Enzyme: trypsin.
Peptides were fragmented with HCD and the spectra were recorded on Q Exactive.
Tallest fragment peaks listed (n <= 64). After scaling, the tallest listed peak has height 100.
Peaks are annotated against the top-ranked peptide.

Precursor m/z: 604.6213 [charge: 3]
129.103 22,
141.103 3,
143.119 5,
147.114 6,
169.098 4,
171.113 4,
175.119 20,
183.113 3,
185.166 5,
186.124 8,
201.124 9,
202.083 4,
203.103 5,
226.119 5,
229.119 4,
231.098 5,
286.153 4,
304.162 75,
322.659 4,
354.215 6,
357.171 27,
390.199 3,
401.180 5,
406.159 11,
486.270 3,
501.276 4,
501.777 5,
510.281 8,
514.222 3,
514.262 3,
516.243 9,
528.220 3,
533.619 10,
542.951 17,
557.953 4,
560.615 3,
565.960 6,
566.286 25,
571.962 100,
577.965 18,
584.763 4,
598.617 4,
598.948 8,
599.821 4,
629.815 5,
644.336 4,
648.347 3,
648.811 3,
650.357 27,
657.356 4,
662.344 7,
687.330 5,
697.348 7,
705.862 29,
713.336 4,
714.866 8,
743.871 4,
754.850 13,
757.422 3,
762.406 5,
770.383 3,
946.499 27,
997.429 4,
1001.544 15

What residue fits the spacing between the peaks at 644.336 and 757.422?
The spacing of 113.086 matches leucine or isoleucine (L/I), whose residue mass is 113.084.

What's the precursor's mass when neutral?
Neutral mass = 3 × (m/z − 1.00728) = 1810.842 Da.

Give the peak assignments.
p-H3PO4+++ at 571.962, y2 at 304.162, b12-H3PO4++ at 705.862, b6-H3PO4++ at 357.171, y1 at 175.119, y8 at 1001.544, b12++ at 754.850, b6++ at 406.159, y4 at 516.243, p-NH3+++ at 598.948, b3 at 401.180, b9++ at 584.763, y2-H2O at 286.153, b5++ at 322.659, b6-H3PO4 at 713.336, y11-H3PO4++ at 657.356, p-H2O+++ at 598.617, y5 at 644.336, b10-H3PO4++ at 599.821, y8++ at 501.276, b11-H3PO4++ at 648.347, b8++ at 528.220, b10++ at 648.811, b13-H3PO4++ at 770.383, y6 at 757.422

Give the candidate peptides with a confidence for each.
DRESRS[+79.9663]PFLKPDER (secure, 98%)